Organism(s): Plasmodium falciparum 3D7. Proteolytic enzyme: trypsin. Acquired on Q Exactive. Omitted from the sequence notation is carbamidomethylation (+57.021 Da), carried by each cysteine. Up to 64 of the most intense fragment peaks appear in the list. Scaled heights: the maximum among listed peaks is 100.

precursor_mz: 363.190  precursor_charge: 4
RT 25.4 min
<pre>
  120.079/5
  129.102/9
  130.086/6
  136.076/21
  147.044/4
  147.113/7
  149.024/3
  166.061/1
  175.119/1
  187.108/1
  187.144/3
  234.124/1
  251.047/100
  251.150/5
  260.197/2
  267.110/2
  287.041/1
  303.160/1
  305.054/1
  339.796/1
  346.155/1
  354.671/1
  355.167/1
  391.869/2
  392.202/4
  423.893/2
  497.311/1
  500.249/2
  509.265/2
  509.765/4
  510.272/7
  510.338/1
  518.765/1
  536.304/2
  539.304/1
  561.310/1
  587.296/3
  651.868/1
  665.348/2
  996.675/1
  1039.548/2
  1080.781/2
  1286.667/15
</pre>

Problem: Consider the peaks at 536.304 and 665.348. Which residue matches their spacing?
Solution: The two peaks differ by 129.044; this matches glutamate (E), residue mass 129.043.

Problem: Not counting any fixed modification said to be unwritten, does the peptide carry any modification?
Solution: Modifications to report: none.

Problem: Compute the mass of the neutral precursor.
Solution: A neutral mass of 1448.731 Da follows from (m/z − 1.00728) × 4.

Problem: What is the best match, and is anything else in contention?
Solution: YLHENKEEFLK (confidence 0.99)

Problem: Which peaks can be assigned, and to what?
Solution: 120.079 (imm. F); 129.102 (y(1)-H2O); 130.086 (y(1)-NH3); 136.076 (imm. Y); 147.113 (y(1)); 260.197 (y(2)); 391.869 (y(9)^3); 509.765 (y(8)-H2O^2); 518.765 (y(8)^2); 536.304 (y(4)); 587.296 (y(9)^2); 665.348 (y(5)); 1286.667 (y(10))

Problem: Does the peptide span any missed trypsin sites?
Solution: Yes; the enzyme missed 1, after K6.

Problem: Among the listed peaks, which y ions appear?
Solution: y1, y2, y4, y5, y8, y9 and y10.

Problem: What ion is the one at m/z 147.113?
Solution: The m/z 147.113 peak is y(1), meaning the last residue (K), charge 1+.